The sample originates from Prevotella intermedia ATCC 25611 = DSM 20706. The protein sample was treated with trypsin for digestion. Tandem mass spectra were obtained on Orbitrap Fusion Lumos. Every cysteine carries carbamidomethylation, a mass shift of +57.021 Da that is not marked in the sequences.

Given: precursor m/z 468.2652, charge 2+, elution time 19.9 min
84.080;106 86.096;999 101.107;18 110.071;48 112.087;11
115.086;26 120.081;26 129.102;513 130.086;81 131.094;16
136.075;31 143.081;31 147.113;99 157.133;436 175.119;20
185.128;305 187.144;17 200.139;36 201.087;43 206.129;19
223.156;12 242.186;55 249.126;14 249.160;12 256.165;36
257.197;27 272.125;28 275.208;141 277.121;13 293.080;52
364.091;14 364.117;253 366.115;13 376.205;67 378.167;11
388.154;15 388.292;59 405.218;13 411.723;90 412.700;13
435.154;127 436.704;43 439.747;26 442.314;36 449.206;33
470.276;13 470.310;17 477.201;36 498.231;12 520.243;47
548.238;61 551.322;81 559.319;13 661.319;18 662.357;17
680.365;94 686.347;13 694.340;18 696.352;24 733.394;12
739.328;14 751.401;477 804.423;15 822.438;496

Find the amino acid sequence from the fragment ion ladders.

The precursor sits at m/z 468.2652 with charge 2+, so the neutral mass is 934.516 Da.

For the y series, read from the C-terminus and start from water plus a proton (19.018):
y1 147.113: +128.095 = K
y2 275.208: +128.095 = K
y3 388.292: +113.084 = L/I
y4 551.322: +163.030 = M(+31.99)
y5 680.365: +129.043 = E
y6 751.401: +71.036 = A
y7 822.438: +71.037 = A
The last y ion falls 113.09 short of MH+, which corresponds to L/I

Reading the b ions from the N-terminus, with a proton (1.007) as the start:
b2 185.128: +184.121 = tentatively A + L/I, order unknown
b3 256.165: +71.037 = A
b 548.238: +292.073 = an unassigned stretch
b 661.319: +113.081 = L/I
End of the b ladder to MH+ - H2O: 256.19 = tentatively K + K

The matched peptide is IAAEM(diox)IKK, calculated mass 934.516 Da. Telling L from I takes more than these masses.

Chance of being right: 90%
Annotation: y1 +K 147.113, y2 +K 275.208, y3 +I 388.292, y4 +M(diox) 551.322, y5 +E 680.365, y6 +A 751.401, y6^2 376.205, y7 +A 822.438, y7^2 411.723, b2 +IA 185.128, b3 +A 256.165, b5 +EM(diox) 548.238, b6 +I 661.319, y1-H2O 129.102, y1-NH3 130.086, y2-H2O 257.197, y5-H2O 662.357, y6-H2O 733.394, y7-H2O 804.423, a2 157.133, a5 520.243, AA-CO internal 115.086, AA internal 143.081, AE internal 201.087, IK internal 242.186, M(diox)I-CO internal 249.126, AAE internal 272.125, M(diox)I internal 277.121, EM(diox) internal 293.080, AEM(diox) internal 364.117, M(diox)IK internal 405.218, AAEM(diox) internal 435.154, AEM(diox)I internal 477.201, imm. K-NH3 84.080, imm. L/I 86.096, imm. K 101.107